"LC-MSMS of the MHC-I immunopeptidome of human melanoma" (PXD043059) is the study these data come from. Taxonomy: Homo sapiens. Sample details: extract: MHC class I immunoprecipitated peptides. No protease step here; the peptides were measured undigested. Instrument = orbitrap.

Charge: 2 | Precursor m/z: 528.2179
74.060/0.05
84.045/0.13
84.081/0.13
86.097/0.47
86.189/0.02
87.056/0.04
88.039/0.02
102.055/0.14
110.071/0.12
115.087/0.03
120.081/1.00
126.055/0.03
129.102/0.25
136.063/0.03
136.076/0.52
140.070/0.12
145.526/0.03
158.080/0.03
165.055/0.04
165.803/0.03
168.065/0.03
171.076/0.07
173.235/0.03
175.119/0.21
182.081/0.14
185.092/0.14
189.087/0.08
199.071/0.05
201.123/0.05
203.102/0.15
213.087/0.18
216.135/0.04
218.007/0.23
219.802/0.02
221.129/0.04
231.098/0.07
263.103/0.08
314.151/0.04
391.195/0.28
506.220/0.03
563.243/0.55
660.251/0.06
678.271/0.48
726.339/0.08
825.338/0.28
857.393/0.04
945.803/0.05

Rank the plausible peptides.
ETFDGDTDR [99%]

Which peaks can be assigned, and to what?
74.06 imm. T | 84.05 imm. E-18 | 88.04 imm. D | 102.06 a1 | 120.08 imm. F | 175.12 y1 | 203.10 a2 | 213.09 b2-18 | 231.10 b2 | 263.10 internal FD | 391.20 y3 | 506.22 y4 | 563.24 y5 | 678.27 y6 | 825.34 y7

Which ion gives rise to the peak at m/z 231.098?
The ion at m/z 231.098 is b2, corresponding to the first 2 residues (ET), charge 1+.

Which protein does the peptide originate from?
Retrotransposon Gag-like protein 8A (RTL8A, Q9BWD3), residues 31 to 39 (other genes whose proteins hold it: 2).

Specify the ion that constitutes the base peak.
m/z 120.081 is imm. F: the immonium ion of phenylalanine.

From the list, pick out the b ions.
b2.